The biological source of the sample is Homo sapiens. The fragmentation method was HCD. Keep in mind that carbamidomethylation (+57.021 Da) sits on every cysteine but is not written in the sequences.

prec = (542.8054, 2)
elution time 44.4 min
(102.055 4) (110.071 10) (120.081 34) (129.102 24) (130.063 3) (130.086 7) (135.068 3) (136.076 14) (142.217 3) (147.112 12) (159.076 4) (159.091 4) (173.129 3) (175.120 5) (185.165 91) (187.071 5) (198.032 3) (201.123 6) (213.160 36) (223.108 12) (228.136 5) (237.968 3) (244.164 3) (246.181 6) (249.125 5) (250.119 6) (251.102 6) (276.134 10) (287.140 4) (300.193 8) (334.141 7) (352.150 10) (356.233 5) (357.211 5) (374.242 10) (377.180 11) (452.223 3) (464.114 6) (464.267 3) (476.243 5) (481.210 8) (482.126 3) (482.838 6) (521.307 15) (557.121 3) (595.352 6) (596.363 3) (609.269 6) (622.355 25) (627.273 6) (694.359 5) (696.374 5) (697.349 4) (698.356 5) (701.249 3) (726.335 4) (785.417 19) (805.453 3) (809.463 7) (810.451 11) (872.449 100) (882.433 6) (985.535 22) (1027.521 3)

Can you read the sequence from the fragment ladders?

The 2+ precursor at m/z 542.8054 corresponds to a neutral mass of 1083.596 Da.

Here is the y series, read from the C-terminus and starting from water plus a proton (19.018):
y1 147.112: +128.094 = K
y2 246.181: +99.069 = V
y3 374.242: +128.061 = Q
y4 521.307: +147.065 = F
y5 622.355: +101.048 = T
y6 785.417: +163.062 = Y
y7 872.449: +87.032 = S
y8 985.535: +113.086 = L/I
What is left from the last y ion to MH+: 99.07 = V

b ladder, read from the N-terminal end, beginning with a proton (1.007):
b2 213.160: +212.153 = possibly L/I + V (order not shown)
b3 300.193: +87.033 = S

It matches VLSYTFQVK, which is 1083.596 Da by calculation. Caveat: nothing in these steps tells L from I.

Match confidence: high
Peak assignments: 872.449 (y7), 185.165 (a2), 213.160 (b2), 120.081 (immonium F), 622.355 (y5), 129.102 (y1-18), 985.535 (y8), 785.417 (y6), 521.307 (y4), 136.076 (immonium Y), 223.108 (int. SY-28), 147.112 (y1), 377.180 (int. TFQ), 374.242 (y3), 352.150 (int. SYT), 276.134 (int. FQ), 300.193 (b3), 130.086 (y1-17), 334.141 (int. SYT-18), 251.102 (int. SY), 246.181 (y2), 201.123 (int. LS), 249.125 (int. TF), 228.136 (int. QV), 357.211 (y3-17), 173.129 (int. LS-28)